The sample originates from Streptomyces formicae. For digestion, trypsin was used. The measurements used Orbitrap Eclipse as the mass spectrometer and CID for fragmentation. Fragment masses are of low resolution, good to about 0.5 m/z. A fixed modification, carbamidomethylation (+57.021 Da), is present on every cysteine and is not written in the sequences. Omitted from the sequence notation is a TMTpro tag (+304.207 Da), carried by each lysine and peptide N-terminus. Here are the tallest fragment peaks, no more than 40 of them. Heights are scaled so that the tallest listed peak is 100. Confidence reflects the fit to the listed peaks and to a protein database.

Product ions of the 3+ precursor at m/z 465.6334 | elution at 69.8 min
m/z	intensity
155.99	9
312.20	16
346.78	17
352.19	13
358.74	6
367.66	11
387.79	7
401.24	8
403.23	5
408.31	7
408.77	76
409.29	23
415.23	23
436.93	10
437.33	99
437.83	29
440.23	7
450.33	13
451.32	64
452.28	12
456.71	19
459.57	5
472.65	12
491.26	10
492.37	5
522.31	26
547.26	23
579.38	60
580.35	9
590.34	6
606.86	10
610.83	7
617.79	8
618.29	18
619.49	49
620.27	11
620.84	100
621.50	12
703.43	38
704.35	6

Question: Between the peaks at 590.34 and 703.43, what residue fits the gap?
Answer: Gap: 113.09 | Match: leucine or isoleucine (L/I) | Residue mass: 113.08

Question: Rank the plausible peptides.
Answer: DAVLLGAK (0.90) or VVAELQK (0.05)
The evidence is split between these peptides.

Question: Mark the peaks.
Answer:
- y4 2+, 346.78
- b4 2+, 352.19
- y5 2+, 403.23
- b5 2+, 408.77
- b6 2+, 437.33
- y1, 451.32
- y1 iso1, 452.28
- b7 2+, 472.65
- b2, 491.26
- y2, 522.31
- y3, 579.38
- y3 iso1, 580.35
- b3, 590.34
- b4, 703.43
- b4 iso1, 704.35

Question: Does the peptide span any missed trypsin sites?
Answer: Zero missed sites.

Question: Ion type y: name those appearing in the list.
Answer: y1, y2, y3, y4 and y5.

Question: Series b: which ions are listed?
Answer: b2, b3, b4, b5, b6 and b7.